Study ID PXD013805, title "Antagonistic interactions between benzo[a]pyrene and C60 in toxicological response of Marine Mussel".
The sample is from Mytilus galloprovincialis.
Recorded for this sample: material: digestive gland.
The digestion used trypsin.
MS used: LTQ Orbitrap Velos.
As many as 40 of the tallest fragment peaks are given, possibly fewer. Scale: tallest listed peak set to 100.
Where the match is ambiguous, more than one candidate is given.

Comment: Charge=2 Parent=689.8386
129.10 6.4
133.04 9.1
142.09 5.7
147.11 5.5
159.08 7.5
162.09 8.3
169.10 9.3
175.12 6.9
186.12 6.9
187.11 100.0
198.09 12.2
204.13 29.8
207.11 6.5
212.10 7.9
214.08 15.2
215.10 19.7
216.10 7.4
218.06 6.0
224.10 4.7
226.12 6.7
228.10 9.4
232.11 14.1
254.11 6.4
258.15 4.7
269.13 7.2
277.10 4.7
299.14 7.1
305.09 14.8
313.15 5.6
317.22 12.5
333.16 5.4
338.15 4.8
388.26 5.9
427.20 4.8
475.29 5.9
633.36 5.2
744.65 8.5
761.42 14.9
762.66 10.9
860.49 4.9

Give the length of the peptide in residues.
15 residues long.

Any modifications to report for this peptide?
Yes. Modification list: carbamidomethylation on C5.

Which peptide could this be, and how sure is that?
DVSGC(cam)VGASASALGK - almost certain, 99%

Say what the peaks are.
y(1) +K (147.11), y(2) +G (204.13), y(3) +L (317.22), y(4) +A (388.26), y(5) +S (475.29), y(7) +SA (633.36), y(9) +GA (761.42), y(10) +V (860.49), b(2) +DV (215.10), y(1)-H2O (129.10), y(2)-H2O (186.12), a(2) (187.11), internal AS (159.08), internal GAS-H2O (198.09), internal GAS (216.10), internal GC(cam) (218.06), internal SGC(cam) (305.09), C(cam) immonium (133.04)

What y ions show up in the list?
y1, y2, y3, y4, y5, y7, y9 and y10.

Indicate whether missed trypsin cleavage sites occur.
Count: 0.